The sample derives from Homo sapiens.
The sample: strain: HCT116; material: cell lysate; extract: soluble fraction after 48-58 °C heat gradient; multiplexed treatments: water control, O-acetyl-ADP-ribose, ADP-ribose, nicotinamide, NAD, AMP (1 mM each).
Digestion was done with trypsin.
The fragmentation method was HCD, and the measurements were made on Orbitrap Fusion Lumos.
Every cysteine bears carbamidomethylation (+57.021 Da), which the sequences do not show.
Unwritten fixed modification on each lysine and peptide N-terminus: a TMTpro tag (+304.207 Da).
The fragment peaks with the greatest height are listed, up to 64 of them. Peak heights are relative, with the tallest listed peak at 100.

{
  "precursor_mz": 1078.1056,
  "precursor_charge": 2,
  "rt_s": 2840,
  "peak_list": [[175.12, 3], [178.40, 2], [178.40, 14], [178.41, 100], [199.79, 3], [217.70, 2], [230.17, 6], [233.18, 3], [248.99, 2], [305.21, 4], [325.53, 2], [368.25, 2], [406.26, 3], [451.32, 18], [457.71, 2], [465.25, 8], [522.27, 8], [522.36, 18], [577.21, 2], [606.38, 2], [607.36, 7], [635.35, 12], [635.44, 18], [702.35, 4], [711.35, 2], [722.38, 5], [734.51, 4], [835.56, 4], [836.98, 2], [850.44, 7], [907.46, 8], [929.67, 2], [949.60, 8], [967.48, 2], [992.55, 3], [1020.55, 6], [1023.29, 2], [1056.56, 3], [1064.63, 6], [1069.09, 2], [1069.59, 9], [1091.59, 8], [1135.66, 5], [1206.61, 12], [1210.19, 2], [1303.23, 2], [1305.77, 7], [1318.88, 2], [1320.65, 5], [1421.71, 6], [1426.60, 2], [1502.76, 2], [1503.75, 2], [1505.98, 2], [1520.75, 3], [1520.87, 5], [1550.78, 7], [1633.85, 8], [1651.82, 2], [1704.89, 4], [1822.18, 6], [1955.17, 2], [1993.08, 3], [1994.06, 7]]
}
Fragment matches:
451.32 y1 +K
522.36 y2 +A
635.44 y3 +I
734.51 y4 +V
835.56 y5 +T
949.60 y6 +N
1064.63 y7 +D
1135.66 y8 +A
1305.77 y10 +GL
1520.87 y12 +SQ
465.25 b1 +C
522.27 b2 +G
635.35 b3 +I
722.38 b4 +S
850.44 b5 +Q
907.46 b6 +G
1020.55 b7 +L
1091.59 b8 +A
1206.61 b9 +D
1320.65 b10 +N
1421.71 b11 +T
1633.85 b13 +VI
1704.89 b14 +A
836.98 y14-H2O++
1502.76 b12-H2O
1503.75 b12-NH3
607.36 a3
992.55 a7
1069.09 precursor-H2O++
1069.59 precursor-NH3++
305.21 tag ion
Likeliest peptide: CGISQGLADNTVIAK
Probability correct: 99%
Could also be: none found
Modifications: only the fixed ones; Explained intensity: 52%; Protein: Threonine--tRNA ligase 1, cytoplasmic (TARS1, P26639); Organism: Homo sapiens; Cleavage: one end was not made by the enzyme; Stretches of unproven order: none